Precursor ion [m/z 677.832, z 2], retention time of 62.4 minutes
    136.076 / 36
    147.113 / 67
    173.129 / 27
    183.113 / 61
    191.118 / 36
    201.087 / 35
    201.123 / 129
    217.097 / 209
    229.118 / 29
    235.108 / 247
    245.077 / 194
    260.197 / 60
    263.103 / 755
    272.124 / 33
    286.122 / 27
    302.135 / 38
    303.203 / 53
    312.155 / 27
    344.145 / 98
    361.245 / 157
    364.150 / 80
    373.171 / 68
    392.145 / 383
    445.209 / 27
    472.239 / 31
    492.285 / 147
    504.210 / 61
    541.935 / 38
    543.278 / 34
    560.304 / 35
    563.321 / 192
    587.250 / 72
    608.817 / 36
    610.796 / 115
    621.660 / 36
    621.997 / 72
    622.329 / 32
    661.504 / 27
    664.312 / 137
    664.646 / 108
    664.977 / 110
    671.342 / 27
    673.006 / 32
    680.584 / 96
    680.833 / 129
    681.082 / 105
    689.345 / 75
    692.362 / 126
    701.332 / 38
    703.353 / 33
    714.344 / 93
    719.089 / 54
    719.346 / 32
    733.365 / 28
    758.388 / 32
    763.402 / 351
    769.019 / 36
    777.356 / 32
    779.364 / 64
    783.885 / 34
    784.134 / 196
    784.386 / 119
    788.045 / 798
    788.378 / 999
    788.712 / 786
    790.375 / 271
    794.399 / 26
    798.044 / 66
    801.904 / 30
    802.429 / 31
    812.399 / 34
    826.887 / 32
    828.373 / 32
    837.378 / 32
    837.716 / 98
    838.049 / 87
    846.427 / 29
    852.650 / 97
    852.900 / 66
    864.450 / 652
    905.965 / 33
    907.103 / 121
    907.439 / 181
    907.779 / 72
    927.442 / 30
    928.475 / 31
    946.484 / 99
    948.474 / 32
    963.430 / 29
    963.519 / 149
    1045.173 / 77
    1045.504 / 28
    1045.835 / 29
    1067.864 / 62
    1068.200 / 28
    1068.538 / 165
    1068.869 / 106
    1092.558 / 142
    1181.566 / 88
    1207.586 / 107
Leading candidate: FDEVTAEAMTLK
ID confidence: 99%
Other candidates: none close
Modifications: none
Chemical formula: C59H95N13O21S
Source protein: Titin (Ttn, A2ASS6)
Location: 21874-21885
Annotation: y1 at 147.113, a2 at 235.108, y2 at 260.197, b2 at 263.103, internal AEA at 272.124, internal TAE at 302.135, internal DEV at 344.145, y3 at 361.245, a3 at 364.150, internal TAEA at 373.171, b3 at 392.145, y4 at 492.285, y5 at 563.321, y6 at 692.362, y7 at 763.402, y8 at 864.450, y9-NH3 at 946.484, y9 at 963.519, y10 at 1092.558, y11 at 1207.586

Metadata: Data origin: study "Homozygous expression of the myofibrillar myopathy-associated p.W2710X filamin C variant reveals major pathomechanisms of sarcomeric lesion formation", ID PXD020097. The sample was taken from Mus musculus. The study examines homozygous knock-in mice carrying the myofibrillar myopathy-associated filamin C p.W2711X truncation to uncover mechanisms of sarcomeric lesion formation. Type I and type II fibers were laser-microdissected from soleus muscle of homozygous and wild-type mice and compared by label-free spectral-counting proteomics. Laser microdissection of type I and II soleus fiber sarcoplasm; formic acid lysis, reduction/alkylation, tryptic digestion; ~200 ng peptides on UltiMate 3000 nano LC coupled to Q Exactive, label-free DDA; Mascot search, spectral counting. Experimental condition: material: soleus muscle fiber sarcoplasm, laser-microdissected; extract: tryptic digest. Digestion: trypsin. Instrument | Q Exactive.